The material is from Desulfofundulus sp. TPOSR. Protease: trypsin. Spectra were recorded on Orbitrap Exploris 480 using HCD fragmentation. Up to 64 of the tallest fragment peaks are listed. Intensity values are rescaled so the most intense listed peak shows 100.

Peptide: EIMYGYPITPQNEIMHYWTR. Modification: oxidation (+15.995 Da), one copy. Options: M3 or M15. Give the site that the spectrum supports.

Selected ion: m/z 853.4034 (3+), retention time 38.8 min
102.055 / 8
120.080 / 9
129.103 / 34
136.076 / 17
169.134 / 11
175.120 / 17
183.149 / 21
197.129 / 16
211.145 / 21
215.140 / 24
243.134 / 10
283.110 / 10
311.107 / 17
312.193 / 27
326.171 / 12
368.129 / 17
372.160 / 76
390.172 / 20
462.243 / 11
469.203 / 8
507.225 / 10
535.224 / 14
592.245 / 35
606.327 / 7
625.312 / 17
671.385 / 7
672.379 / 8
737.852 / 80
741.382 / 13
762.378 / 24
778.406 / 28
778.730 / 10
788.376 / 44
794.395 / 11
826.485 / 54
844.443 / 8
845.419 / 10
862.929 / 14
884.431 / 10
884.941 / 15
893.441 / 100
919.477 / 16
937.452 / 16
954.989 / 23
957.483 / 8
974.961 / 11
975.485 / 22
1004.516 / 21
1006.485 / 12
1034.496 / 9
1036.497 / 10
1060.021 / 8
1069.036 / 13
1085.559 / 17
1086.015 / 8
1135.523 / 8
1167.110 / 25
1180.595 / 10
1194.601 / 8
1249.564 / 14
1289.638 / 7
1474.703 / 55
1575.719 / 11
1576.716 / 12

The site of modification is M3; the peptide is EIM(+15.99)YGYPITPQNEIMHYWTR. A fit to y(11)++ at 737.852, y(14)++ at 893.441 and y(11) at 1474.703 is obtained with M3 and not with M15.

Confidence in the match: secure, 99%
Assigned peaks:
175.120  y(1)
462.243  y(3)
625.312  y(4)
762.378  y(5)
1006.485  y(7)
1135.523  y(8)
1249.564  y(9)
1474.703  y(11)
737.852  y(11)++
1575.719  y(12)
788.376  y(12)++
893.441  y(14)++
974.961  y(15)++
243.134  b(2)
390.172  b(3)
884.431  y(14)-H2O++
884.941  y(14)-NH3++
326.171  b(3)-CH4SO
372.160  b(3)-H2O
535.224  b(4)-H2O
592.245  b(5)-H2O
102.055  a(1)
215.140  a(2)
183.149  int(PI-CO)
211.145  int(PI)
283.110  int(M(+15.99)Y-CO)
311.107  int(M(+15.99)Y)
312.193  int(PIT)
368.129  int(M(+15.99)YG)
469.203  int(PQNE)
136.076  Y immonium
1576.716  y(12) isotope